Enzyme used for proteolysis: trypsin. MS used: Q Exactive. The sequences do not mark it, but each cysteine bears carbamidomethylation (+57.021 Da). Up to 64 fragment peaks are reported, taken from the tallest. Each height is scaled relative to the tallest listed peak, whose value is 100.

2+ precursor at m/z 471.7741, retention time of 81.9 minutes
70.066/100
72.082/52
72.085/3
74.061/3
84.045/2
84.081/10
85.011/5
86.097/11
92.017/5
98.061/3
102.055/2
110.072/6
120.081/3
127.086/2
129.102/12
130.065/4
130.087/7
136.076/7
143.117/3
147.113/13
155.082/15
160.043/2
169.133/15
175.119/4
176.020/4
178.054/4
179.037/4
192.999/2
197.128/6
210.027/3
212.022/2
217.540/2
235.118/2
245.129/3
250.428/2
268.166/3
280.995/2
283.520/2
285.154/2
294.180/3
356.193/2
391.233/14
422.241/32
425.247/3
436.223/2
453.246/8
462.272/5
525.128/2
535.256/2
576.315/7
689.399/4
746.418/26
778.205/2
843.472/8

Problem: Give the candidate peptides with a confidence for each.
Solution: VPGINAPFK
Confidence: very high

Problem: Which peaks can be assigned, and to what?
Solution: 70.066 immonium P, 72.082 immonium V, 422.241 y8^2+, 746.418 y7, 155.082 int(PG), 169.133 a2, 391.233 y3, 147.113 y1, 129.102 y1-H2O, 86.097 immonium L/I, 84.081 immonium K-NH3, 453.246 int(PGINA), 843.472 y8, 130.087 y1-NH3, 576.315 y5, 197.128 b2, 462.272 y4, 689.399 y6, 120.081 immonium F, 268.166 int(PGI), 294.180 y2, 245.129 int(PF), 127.086 int(PG-CO), 356.193 int(GINA), 285.154 int(GIN)

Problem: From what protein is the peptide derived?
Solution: Enoyl-CoA hydratase/isomerase domain-containing protein (LtaPh_3633800, A0A640KUU3, Leishmania tarentolae), residues 213 to 221.